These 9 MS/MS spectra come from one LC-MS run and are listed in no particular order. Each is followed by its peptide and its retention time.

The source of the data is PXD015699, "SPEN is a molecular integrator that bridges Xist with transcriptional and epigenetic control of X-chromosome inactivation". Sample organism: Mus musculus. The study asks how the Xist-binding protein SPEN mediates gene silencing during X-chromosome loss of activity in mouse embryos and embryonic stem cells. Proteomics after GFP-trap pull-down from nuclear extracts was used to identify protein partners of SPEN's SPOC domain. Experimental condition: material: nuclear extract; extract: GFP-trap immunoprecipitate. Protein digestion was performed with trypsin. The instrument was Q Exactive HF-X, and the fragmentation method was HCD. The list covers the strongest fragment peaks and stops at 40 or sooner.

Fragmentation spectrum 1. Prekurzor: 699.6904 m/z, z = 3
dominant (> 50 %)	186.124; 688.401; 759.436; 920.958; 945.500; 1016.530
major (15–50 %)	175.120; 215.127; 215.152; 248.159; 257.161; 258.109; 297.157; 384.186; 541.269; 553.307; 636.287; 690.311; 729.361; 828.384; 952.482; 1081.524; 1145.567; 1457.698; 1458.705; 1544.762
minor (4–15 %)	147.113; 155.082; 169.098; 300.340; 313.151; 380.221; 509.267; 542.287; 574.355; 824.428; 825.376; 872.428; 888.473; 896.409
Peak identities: 147.113 y1, 155.082 int GP, 169.098 b4-NH3(2+), 186.124 int GK, 248.159 y2, 257.161 b3, 258.109 int QE, 297.157 int PAQ, 313.151 int QSP, 380.221 y8(2+), 384.186 int PAQS, 541.269 b11(2+), 553.307 b6, 574.355 y5, 688.401 y7, 729.361 y15(2+), 759.436 y8, 824.428 b9, 828.384 y17-NH3(2+), 872.428 y18(2+), 888.473 y9, 920.958 y19(2+), 945.500 y10, 952.482 b10, 1016.530 y11, 1081.524 b11, 1145.567 y12, 1457.698 y15, 1458.705 y15 isotope, 1544.762 y16
Ranked matches:
  AGKPAQSPSQEAGEAGGPTKTK (99%)
Retention time: 20.7 min

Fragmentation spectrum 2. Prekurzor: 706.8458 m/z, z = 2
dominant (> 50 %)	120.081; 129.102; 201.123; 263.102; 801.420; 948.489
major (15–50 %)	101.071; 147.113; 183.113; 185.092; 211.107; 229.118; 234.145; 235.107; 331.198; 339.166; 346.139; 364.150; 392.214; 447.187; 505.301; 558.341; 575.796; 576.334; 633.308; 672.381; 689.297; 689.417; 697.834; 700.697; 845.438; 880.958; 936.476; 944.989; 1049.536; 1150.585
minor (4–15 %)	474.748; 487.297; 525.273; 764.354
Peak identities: 120.081 immonium F, 129.102 y1-H2O, 147.113 y1, 185.092 int PS, 234.145 y2, 235.107 a2, 263.102 b2, 331.198 y3, 346.139 b3-H2O, 364.150 b3, 447.187 b4-H2O, 474.748 y8(2+), 487.297 y4, 525.273 y9(2+), 558.341 y5, 575.796 y10(2+), 633.308 y11(2+), 672.381 y6, 697.834 parent-H2O(2+), 801.420 y7, 948.489 y8, 1049.536 y9, 1150.585 y10
Ranked matches:
  FDTTFENARPSK (99%)
Retention time: 37.6 min

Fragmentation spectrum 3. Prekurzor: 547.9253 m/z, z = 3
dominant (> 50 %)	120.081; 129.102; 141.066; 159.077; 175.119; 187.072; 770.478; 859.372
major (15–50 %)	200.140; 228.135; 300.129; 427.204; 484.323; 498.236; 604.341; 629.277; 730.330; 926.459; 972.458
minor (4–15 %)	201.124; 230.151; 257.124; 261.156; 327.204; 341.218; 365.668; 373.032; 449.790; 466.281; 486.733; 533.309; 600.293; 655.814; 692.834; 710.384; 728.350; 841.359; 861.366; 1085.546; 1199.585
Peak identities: 159.077 a2, 175.119 y1, 187.072 b2, 200.140 int NL-CO, 228.135 int NL, 257.124 int AGQ, 300.129 int GQN, 341.218 int NLL, 365.668 y6(2+), 427.204 y3, 486.733 y8(2+), 498.236 y4, 600.293 y10(2+), 629.277 y5, 655.814 y11-NH3(2+), 692.834 y12(2+), 728.350 y13(2+), 730.330 y6, 841.359 y7-H2O, 859.372 y7, 972.458 y8, 1085.546 y9, 1199.585 y10
Ranked matches:
  GEAGQNLLETMAHDR (99%)
Retention time: 51.7 min

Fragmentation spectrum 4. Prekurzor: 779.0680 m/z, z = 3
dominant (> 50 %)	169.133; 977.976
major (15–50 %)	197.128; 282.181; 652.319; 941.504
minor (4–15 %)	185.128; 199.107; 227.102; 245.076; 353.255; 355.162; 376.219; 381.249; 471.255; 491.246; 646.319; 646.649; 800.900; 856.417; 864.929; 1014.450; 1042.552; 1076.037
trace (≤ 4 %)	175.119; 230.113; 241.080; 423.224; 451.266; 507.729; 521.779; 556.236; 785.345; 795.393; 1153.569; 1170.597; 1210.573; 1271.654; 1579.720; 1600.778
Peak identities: 169.133 int PV-CO, 185.128 b2, 197.128 int PV, 199.107 int TP, 227.102 int PE, 230.113 int QT, 282.181 b3, 353.255 a4, 355.162 int PEQ, 376.219 y3, 381.249 b4, 423.224 int PVPE, 451.266 int PPQK, 471.255 y8(2+), 491.246 y4, 521.779 y9(2+), 556.236 int PEQGGS, 800.900 y15(2+), 856.417 y16-NH3(2+), 864.929 y16(2+), 941.504 y8, 977.976 y18(2+), 1042.552 y9, 1076.037 y20(2+), 1271.654 y11, 1600.778 y15
Ranked matches:
  ALPVPEQGGSQTQTPPQKDTQK (99%)
Retention time: 35.0 min

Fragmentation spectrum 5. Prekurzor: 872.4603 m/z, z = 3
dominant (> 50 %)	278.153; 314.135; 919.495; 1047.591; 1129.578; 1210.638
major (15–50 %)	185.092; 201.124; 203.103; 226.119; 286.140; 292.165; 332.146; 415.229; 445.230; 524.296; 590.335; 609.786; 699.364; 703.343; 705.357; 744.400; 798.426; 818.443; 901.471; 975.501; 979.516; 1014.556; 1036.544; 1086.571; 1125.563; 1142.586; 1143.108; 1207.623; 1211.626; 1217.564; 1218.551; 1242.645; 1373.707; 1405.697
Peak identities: 185.092 b2-H2O, 203.103 b2, 278.153 y2, 292.165 int YK, 314.135 b3-H2O, 332.146 b3, 445.230 b4, 524.296 y9(2+), 590.335 y5, 705.357 y6, 818.443 y7, 901.471 b8, 919.495 y8, 979.516 y16(2+), 1014.556 b9, 1036.544 y17(2+), 1047.591 y9, 1129.578 b10, 1210.638 y10, 1242.645 b11, 1373.707 y11, 1405.697 b12
Ranked matches:
  TTELVNKDLDIYYKTLDQAIMK (99%)
Retention time: 76.9 min

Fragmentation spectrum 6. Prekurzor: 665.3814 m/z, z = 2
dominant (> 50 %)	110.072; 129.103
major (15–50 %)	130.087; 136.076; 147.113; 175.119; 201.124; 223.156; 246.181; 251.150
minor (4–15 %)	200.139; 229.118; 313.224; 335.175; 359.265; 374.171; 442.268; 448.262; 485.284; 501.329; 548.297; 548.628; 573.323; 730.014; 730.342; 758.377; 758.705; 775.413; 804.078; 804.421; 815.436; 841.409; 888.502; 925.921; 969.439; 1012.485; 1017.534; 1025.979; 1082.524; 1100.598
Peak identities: 129.103 y1-H2O, 130.087 y1-NH3, 147.113 y1, 313.224 b3, 335.175 y3, 442.268 b4, 448.262 y4, 573.323 y10(2+), 758.377 y7-NH3, 775.413 y7, 888.502 y8, 1017.534 y9
Ranked matches:
  LAKEIAQQLGMK (99%)
Retention time: 48.7 min

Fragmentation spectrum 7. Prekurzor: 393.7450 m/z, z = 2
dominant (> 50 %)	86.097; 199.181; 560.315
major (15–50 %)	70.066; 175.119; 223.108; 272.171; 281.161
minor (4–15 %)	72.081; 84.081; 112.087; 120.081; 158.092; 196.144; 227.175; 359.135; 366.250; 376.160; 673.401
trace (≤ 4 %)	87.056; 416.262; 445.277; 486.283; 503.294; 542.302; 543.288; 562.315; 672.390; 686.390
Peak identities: 86.097 immonium L/I, 112.087 immonium R-NH3, 158.092 y1-NH3, 175.119 y1, 199.181 a2, 227.175 b2, 416.262 y3, 503.294 y4, 542.302 y5-H2O, 543.288 y5-NH3, 560.315 y5, 673.401 y6
Ranked matches:
  LLGSLQR (98%)
Retention time: 37.8 min

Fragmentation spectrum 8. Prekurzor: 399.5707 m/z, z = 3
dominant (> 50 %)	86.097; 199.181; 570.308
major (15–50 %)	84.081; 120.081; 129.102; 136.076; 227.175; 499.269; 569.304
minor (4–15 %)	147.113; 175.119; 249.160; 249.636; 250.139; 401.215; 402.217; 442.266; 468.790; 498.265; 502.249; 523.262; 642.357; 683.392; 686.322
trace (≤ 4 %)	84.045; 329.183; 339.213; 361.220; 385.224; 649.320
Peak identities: 84.045 immonium E-H2O, 84.081 immonium K-NH3, 86.097 immonium L/I, 129.102 y1-H2O, 147.113 y1, 329.183 b3, 385.224 y3, 442.266 b4, 642.357 y6
Ranked matches:
  KAELIGSLTHK (99%)
Retention time: 32.1 min

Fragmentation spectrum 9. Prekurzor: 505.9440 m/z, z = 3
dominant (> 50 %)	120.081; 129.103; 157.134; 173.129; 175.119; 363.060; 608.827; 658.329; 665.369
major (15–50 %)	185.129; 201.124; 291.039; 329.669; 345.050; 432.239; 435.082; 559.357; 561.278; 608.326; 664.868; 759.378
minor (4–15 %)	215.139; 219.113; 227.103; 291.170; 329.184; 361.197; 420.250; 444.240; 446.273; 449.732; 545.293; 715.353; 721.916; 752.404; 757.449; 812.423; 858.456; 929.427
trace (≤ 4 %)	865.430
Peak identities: 175.119 y1, 215.139 b2, 329.669 y5(2+), 361.197 y2, 432.239 y3, 545.293 b5, 561.278 y4, 658.329 y5, 757.449 b7, 759.378 y6, 858.456 y7
Ranked matches:
  ITSKDIVTPEAWR (99%)
Retention time: 51.4 min